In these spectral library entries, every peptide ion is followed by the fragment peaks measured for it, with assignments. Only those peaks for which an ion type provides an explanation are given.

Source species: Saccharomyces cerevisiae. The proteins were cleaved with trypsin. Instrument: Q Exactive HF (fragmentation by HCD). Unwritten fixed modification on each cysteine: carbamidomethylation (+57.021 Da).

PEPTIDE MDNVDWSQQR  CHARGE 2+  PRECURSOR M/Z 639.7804
    101.071[11] = imm(Q)
    104.053[53] = imm(M)
    159.092[12] = imm(W)
    175.119[31] = y1
    219.080[20] = a2
    247.075[47] = b2
    303.177[12] = y2
    361.117[64] = b3
    431.236[13] = y3
    518.268[54] = y4
    704.348[78] = y5
    819.375[100] = y6
    918.443[21] = y7
    1032.489[19] = y8
    1147.512[15] = y9
Probability correct: 99%

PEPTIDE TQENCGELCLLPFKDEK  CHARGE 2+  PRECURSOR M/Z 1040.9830
    120.081[9] = imm(F)
    129.102[26] = y1-H2O
    133.043[10] = imm(C(cam))
    147.113[20] = y1
    230.115[20] = b2
    258.145[12] = y2-H2O
    276.156[10] = y2
    359.156[9] = b3
    391.181[18] = y3
    519.276[11] = y4
    745.380[9] = y6-H2O
    763.400[100] = y6
    876.482[15] = y7
    1031.995[10] = parent-H2O++
    1032.488[13] = parent-NH3++
    1149.609[13] = y9
    1262.673[14] = y10
Probability correct: 99%

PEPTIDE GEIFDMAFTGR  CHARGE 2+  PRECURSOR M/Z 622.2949
    102.055[13] = imm(E)
    120.081[100] = imm(F)
    159.076[83] = a2
    175.119[20] = y1
    187.071[48] = b2
    300.155[22] = b3
    316.165[11] = y3-NH3
    333.189[12] = y3
    376.187[36] = int(IFD)
    480.257[15] = y4
    551.295[23] = y5
    682.336[33] = y6
    797.361[37] = y7
    944.429[43] = y8
Probability correct: 99%

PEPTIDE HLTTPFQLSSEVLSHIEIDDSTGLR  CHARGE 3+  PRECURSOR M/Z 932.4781
    110.072[62] = imm(H)
    120.081[25] = imm(F)
    171.113[23] = int(GL)
    175.119[11] = y1
    199.108[15] = int(TP)
    223.155[64] = a2
    251.150[100] = b2
    352.199[12] = b3
    373.186[12] = int(PFQ)
    435.236[14] = b4-H2O
    453.247[17] = b4
    533.304[30] = y5
    628.318[16] = y11++
    648.332[22] = y6
    763.353[17] = y7
    825.428[13] = b7
    876.445[21] = y8
    926.479[27] = parent-H2O+++
    929.465[11] = y17++
    1005.484[55] = y9
    1118.569[39] = y10
    1172.099[57] = y21++
    1222.623[15] = y22++
    1241.627[10] = b11
    1255.630[26] = y11
    1273.143[51] = y23++
    1329.680[10] = y24++
    1342.662[38] = y12
    1455.744[20] = y13
    1540.795[9] = b14
    1554.810[10] = y14
    1857.919[11] = y17
Probability correct: 99%